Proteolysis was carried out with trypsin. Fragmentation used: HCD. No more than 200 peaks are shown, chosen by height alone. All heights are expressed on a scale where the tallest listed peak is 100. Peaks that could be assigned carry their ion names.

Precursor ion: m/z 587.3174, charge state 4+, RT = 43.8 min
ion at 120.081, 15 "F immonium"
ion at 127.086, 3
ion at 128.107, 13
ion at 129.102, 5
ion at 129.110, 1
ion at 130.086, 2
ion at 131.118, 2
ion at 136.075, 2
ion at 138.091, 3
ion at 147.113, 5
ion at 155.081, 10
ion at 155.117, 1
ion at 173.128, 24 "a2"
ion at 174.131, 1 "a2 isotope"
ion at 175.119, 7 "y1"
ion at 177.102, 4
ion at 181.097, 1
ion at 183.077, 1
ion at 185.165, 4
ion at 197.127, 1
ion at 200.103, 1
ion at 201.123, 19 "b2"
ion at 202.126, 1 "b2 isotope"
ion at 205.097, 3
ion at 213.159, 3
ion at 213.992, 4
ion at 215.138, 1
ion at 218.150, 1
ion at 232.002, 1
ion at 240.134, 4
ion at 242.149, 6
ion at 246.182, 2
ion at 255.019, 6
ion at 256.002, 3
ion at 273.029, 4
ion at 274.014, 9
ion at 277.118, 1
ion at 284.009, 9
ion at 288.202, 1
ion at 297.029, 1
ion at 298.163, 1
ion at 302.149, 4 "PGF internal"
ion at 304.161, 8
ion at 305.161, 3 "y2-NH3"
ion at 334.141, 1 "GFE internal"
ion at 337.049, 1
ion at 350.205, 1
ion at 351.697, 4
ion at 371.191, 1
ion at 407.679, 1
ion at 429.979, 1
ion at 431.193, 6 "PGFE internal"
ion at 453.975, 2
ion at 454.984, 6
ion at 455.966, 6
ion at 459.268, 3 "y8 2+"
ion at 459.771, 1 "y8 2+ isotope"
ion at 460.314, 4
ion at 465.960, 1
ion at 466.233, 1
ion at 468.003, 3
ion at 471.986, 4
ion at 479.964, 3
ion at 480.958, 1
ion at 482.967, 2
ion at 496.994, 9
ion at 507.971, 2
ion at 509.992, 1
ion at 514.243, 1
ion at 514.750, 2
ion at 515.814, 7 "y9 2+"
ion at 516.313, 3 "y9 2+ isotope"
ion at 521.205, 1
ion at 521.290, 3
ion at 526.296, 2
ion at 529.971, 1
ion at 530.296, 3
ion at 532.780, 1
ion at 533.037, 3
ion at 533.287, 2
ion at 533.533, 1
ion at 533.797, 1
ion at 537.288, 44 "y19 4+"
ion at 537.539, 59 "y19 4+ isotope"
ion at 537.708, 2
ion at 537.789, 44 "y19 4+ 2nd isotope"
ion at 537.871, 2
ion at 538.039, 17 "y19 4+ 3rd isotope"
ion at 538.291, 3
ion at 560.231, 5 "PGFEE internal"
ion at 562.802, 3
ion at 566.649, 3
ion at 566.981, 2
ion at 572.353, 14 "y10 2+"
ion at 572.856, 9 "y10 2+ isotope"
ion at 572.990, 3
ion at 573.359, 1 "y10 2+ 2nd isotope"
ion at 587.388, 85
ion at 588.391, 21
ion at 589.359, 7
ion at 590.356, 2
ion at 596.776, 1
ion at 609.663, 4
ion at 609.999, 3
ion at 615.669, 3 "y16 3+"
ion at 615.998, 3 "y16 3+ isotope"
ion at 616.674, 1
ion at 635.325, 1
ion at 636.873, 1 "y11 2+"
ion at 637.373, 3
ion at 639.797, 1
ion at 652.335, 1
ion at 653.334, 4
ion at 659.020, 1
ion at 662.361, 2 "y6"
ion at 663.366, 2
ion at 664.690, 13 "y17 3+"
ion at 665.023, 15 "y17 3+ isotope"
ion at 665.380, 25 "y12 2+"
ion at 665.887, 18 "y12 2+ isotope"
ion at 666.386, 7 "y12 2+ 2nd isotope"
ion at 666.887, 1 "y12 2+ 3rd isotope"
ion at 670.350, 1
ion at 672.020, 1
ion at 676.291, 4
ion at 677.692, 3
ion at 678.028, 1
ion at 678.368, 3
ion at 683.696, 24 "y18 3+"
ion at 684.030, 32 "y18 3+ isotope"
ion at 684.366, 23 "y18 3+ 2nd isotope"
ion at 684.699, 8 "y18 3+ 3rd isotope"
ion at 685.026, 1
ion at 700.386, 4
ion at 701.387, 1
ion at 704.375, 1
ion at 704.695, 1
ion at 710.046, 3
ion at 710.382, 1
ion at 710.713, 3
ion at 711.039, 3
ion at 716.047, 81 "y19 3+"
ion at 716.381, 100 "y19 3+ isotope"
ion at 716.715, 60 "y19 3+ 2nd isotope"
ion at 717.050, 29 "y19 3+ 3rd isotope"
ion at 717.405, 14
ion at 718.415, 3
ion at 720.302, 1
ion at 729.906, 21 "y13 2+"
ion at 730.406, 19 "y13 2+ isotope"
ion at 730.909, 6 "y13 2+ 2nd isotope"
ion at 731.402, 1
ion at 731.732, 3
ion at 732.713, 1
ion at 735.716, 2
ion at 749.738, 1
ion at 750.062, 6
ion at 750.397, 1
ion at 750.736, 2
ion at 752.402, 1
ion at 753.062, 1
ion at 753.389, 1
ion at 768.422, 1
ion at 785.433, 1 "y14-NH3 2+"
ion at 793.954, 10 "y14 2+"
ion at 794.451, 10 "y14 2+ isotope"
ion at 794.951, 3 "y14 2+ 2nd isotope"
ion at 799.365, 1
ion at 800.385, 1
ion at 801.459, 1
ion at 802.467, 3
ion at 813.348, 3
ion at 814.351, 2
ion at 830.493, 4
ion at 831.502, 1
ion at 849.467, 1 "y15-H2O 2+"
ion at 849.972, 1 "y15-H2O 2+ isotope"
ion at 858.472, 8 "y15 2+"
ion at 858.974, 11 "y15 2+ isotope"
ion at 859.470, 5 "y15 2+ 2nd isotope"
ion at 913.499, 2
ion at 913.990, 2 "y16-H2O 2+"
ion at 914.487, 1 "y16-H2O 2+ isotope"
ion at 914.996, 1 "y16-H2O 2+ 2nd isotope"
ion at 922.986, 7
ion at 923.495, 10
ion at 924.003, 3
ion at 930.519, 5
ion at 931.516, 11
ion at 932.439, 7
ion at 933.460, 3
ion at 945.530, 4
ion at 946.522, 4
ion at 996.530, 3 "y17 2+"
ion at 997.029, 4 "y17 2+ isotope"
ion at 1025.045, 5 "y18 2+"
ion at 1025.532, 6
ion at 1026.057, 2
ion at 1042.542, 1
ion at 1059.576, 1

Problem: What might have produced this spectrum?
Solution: VTPGFEEKEGELLVRGPSVFR (0.99)